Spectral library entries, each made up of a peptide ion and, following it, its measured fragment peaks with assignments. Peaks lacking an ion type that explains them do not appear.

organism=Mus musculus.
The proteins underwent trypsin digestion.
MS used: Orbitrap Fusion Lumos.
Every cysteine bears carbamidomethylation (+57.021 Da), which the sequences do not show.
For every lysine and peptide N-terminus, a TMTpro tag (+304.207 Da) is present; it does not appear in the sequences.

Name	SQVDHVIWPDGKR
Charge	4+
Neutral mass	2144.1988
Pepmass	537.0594
m/z=101.0717 | y=35 | annotation=imm. Q
m/z=110.0717 | y=1000 | annotation=imm. H
m/z=159.0918 | y=96 | annotation=imm. W
m/z=175.1201 | y=144 | annotation=y(1)
m/z=209.1413 | y=79 | annotation=internal HV-CO
m/z=215.1034 | y=22 | annotation=internal VD
m/z=225.0993 | y=71 | annotation=internal DH-CO
m/z=237.1361 | y=57 | annotation=internal HV
m/z=253.0930 | y=107 | annotation=internal DH
m/z=305.2163 | y=50 | annotation=tag ion
m/z=332.7260 | y=377 | annotation=y(3)++
m/z=352.1643 | y=43 | annotation=internal VDH
m/z=392.2487 | y=94 | annotation=b(1)
m/z=427.2305 | y=77 | annotation=b(5)-H2O++
m/z=427.7242 | y=29 | annotation=b(5)-NH3++
m/z=436.2351 | y=522 | annotation=b(5)++
m/z=438.7670 | y=67 | annotation=y(5)++
m/z=476.7642 | y=33 | annotation=b(6)-H2O++
m/z=485.7725 | y=65 | annotation=b(6)++
m/z=492.3076 | y=84 | annotation=a(2)
m/z=502.2926 | y=26 | annotation=b(2)-H2O
m/z=520.3066 | y=258 | annotation=b(2)
m/z=531.8060 | y=101 | annotation=y(6)++
m/z=542.3173 | y=41 | annotation=b(7)++
m/z=588.3491 | y=268 | annotation=y(7)++
m/z=591.3822 | y=44 | annotation=a(3)
m/z=619.3806 | y=100 | annotation=b(3)
m/z=637.8846 | y=140 | annotation=y(8)++
m/z=664.4412 | y=45 | annotation=y(3)
m/z=706.4188 | y=36 | annotation=y(9)++
m/z=734.4034 | y=680 | annotation=b(4)
m/z=763.9252 | y=23 | annotation=y(10)++
m/z=859.5026 | y=24 | annotation=y(5)-NH3
m/z=871.4662 | y=60 | annotation=b(5)
m/z=876.5273 | y=130 | annotation=y(5)
m/z=1062.6101 | y=45 | annotation=y(6)
Match confidence: 0.99

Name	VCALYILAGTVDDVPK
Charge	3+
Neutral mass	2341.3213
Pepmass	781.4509
m/z=136.0761 | y=584 | annotation=imm. Y
m/z=159.0769 | y=29 | annotation=internal GT
m/z=173.1300 | y=29 | annotation=internal TV-CO
m/z=185.1289 | y=39 | annotation=internal AL
m/z=199.1827 | y=21 | annotation=internal IL-CO
m/z=201.1232 | y=33 | annotation=internal TV
m/z=227.1768 | y=27 | annotation=internal IL
m/z=242.1516 | y=19 | annotation=internal LAG
m/z=249.1612 | y=37 | annotation=internal LY-CO
m/z=274.6922 | y=23 | annotation=y(2)++
m/z=277.1550 | y=23 | annotation=internal LY
m/z=305.2165 | y=86 | annotation=tag ion
m/z=330.1316 | y=53 | annotation=internal VDD
m/z=376.2907 | y=39 | annotation=a(1)
m/z=404.2843 | y=97 | annotation=b(1)
m/z=451.3210 | y=289 | annotation=y(1)
m/z=548.3743 | y=1000 | annotation=y(2)
m/z=564.3146 | y=52 | annotation=b(2)
m/z=607.3608 | y=23 | annotation=a(3)
m/z=635.3535 | y=364 | annotation=b(3)
m/z=647.4498 | y=49 | annotation=y(3)
m/z=720.4459 | y=51 | annotation=a(4)
m/z=748.4371 | y=828 | annotation=b(4)
m/z=762.4647 | y=39 | annotation=y(4)
m/z=877.4933 | y=80 | annotation=y(5)
m/z=883.5096 | y=63 | annotation=a(5)
m/z=911.4998 | y=729 | annotation=b(5)
m/z=976.5787 | y=24 | annotation=y(6)
m/z=1024.5890 | y=236 | annotation=b(6)
m/z=1137.6669 | y=48 | annotation=b(7)
m/z=1138.6788 | y=51 | annotation=b(7) M+1
Match confidence: 0.99

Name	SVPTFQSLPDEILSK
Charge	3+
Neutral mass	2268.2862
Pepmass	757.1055
m/z=120.0812 | y=1000 | annotation=imm. F
m/z=185.0938 | y=132 | annotation=internal PD-CO
m/z=213.0878 | y=308 | annotation=internal PD
m/z=305.2143 | y=207 | annotation=tag ion
m/z=342.1301 | y=558 | annotation=internal PDE
m/z=392.2512 | y=263 | annotation=b(1)
m/z=451.3229 | y=448 | annotation=y(1)
m/z=491.3167 | y=963 | annotation=b(2)
m/z=538.3561 | y=679 | annotation=y(2)
m/z=651.4407 | y=500 | annotation=y(3)
m/z=671.4069 | y=350 | annotation=b(4)-H2O
m/z=689.4216 | y=633 | annotation=b(4)
m/z=836.4882 | y=272 | annotation=b(5)
m/z=1105.6499 | y=186 | annotation=y(7)
Match confidence: 0.99

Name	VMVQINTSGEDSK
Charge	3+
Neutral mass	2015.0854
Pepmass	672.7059
m/z=101.0714 | y=220 | annotation=imm. Q
m/z=102.0558 | y=58 | annotation=imm. E
m/z=104.0540 | y=36 | annotation=imm. M
m/z=145.0616 | y=36 | annotation=internal SG
m/z=187.0708 | y=30 | annotation=internal GE
m/z=188.1042 | y=32 | annotation=internal NT-CO
m/z=198.0884 | y=66 | annotation=internal NT-H2O
m/z=216.1003 | y=78 | annotation=internal NT
m/z=228.1358 | y=109 | annotation=internal VQ
m/z=305.2169 | y=135 | annotation=tag ion
m/z=376.2914 | y=71 | annotation=a(1)
m/z=404.2852 | y=448 | annotation=b(1)
m/z=451.3219 | y=369 | annotation=y(1)
m/z=520.3488 | y=31 | annotation=y(2)-H2O
m/z=535.3259 | y=1000 | annotation=b(2)
m/z=538.3550 | y=394 | annotation=y(2)
m/z=606.4018 | y=75 | annotation=a(3)
m/z=634.3951 | y=765 | annotation=b(3)
m/z=653.3828 | y=311 | annotation=y(3)
m/z=734.4559 | y=112 | annotation=a(4)
m/z=762.4532 | y=931 | annotation=b(4)
m/z=782.4307 | y=80 | annotation=y(4)
m/z=839.4433 | y=208 | annotation=y(5)
m/z=875.5418 | y=176 | annotation=b(5)
m/z=908.4783 | y=35 | annotation=y(6)-H2O
m/z=926.4762 | y=158 | annotation=y(6)
m/z=989.5880 | y=66 | annotation=b(6)
m/z=1027.5359 | y=57 | annotation=y(7)
Match confidence: 0.99